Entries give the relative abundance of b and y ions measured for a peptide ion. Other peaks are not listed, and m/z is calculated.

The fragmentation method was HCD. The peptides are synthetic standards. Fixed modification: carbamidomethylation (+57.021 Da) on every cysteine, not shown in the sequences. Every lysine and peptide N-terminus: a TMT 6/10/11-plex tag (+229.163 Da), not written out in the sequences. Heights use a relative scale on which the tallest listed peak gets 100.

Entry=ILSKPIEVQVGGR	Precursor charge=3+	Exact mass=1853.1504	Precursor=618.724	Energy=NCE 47
Peak m/z	INTENSITY (%)	Ion
175.119	54	y1
232.140	8	y2
289.162	24	y3
343.254	100	b1
388.230	24	y4
429.246	1	y8^2
450.818	80	b4^2
456.338	48	b2
499.344	8	b5^2
516.289	17	y5
543.370	34	b3
555.886	31	b6^2
615.357	59	y6
620.407	81	b7^2
669.942	8	b8^2
699.917	7	y11^2
733.971	4	b9^2
744.400	21	y7
756.459	13	y12^2
840.527	2	b12^2
857.484	12	y8
900.628	3	b4
954.537	87	y9
1311.795	2	y10
1398.827	4	y11
1511.911	1	y12
END

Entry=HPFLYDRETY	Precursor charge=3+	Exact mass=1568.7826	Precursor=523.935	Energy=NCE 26
Peak m/z	INTENSITY (%)	Ion
182.081	9	y1
184.118	3	b1^2
232.645	4	b2^2
283.129	2	y2
306.179	42	b3^2
362.721	23	b4^2
367.229	77	b1
423.685	3	y6^2
444.252	2	b5^2
464.282	3	b2
480.227	2	y7^2
501.766	3	b6^2
568.273	6	y4
579.817	2	b7^2
602.288	46	y9^2
611.350	25	b3
644.338	4	b8^2
683.299	28	y5
694.862	19	b9^2
724.434	10	b4
846.363	100	y6
959.447	91	y7
1106.515	17	y8
1203.568	3	y9
END

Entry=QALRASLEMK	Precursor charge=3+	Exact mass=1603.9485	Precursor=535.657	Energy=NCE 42
Peak m/z	INTENSITY (%)	Ion
349.729	28	b4^2
358.229	61	b1
376.276	87	y1
385.248	4	b5^2
428.764	11	b6^2
429.266	98	b2
485.306	8	b7^2
507.316	100	y2
532.310	6	y7^2
542.350	53	b3
549.827	36	b8^2
588.852	5	y8^2
615.347	9	b9^2
636.359	73	y3
698.451	2	b4
749.443	25	y4
836.475	27	y5
856.520	3	b6
907.512	28	y6
969.604	4	b7
1098.647	14	b8
1229.687	4	b9
END

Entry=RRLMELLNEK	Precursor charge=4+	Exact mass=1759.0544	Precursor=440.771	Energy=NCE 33
Peak m/z	INTENSITY (%)	Ion
262.837	1	b4^3
271.690	1	b2^2
305.851	73	b5^3
343.546	17	b6^3
376.276	50	y1
381.241	6	b7^3
393.752	5	b4^2
419.255	8	b8^3
458.273	100	b5^2
505.318	25	y2
514.815	59	b6^2
571.357	23	b7^2
619.361	20	y3
628.379	24	b8^2
915.540	1	b5
END